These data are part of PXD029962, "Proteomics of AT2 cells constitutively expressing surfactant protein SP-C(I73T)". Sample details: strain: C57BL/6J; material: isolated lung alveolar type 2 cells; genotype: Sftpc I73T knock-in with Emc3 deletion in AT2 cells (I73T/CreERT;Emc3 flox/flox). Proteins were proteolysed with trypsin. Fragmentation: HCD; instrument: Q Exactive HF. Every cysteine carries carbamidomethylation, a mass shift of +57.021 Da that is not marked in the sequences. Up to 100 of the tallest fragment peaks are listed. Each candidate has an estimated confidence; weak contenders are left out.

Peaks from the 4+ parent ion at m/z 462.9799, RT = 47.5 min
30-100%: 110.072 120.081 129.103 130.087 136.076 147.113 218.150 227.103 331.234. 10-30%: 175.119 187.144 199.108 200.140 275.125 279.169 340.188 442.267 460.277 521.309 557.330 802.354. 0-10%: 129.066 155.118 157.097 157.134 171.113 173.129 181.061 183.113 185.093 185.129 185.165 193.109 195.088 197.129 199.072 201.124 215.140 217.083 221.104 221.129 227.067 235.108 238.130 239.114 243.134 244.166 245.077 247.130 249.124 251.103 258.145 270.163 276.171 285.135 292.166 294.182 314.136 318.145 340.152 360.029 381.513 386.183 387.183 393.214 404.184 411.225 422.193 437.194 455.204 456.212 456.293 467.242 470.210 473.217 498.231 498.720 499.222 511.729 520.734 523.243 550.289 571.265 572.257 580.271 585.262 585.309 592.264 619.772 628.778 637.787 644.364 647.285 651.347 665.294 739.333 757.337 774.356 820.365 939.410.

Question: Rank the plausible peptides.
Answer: {"EDYKFHHTFSPEIAK": 0.99}

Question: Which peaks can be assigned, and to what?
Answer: {"110.072": "immonium H", "120.081": "immonium F", "129.103": "y1-H2O", "130.087": "y1-NH3", "136.076": "immonium Y", "147.113": "y1", "157.097": "SP-CO internal", "157.134": "IA-CO internal", "185.093": "SP internal", "185.129": "IA internal", "199.108": "PE-CO internal", "200.140": "y2-H2O", "201.124": "y2-NH3", "215.140": "EI-CO internal", "217.083": "a2", "218.150": "y2", "221.104": "HT-H2O internal", "221.129": "TF-CO internal", "227.067": "b2-H2O", "227.103": "PE internal", "235.108": "FS internal", "239.114": "HT internal", "243.134": "EI internal", "245.077": "b2", "247.130": "HH-CO internal", "249.124": "TF internal", "270.163": "y5-H2O++", "275.125": "HH internal", "276.171": "KF internal", "279.169": "y5++", "285.135": "FH internal", "292.166": "YK internal", "314.136": "SPE internal", "331.234": "y3", "340.188": "PEI internal", "386.183": "HTF internal", "411.225": "PEIA internal", "422.193": "FHH internal", "442.267": "y4-H2O", "460.277": "y4", "470.210": "b7-H2O++", "473.217": "HTFS internal", "520.734": "b8-H2O++", "523.243": "FHHT internal", "550.289": "KFHH internal", "557.330": "y5", "637.787": "b10-H2O++", "644.364": "y6", "665.294": "b5-H2O", "802.354": "b6-H2O", "820.365": "b6", "939.410": "b7-H2O"}

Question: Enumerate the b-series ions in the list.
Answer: b2 and b6.

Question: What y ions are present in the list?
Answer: y1, y2, y3, y4, y5 and y6.

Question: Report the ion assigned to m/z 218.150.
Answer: m/z 218.150 represents y2, namely the last 2 residues (AK), charge 1+.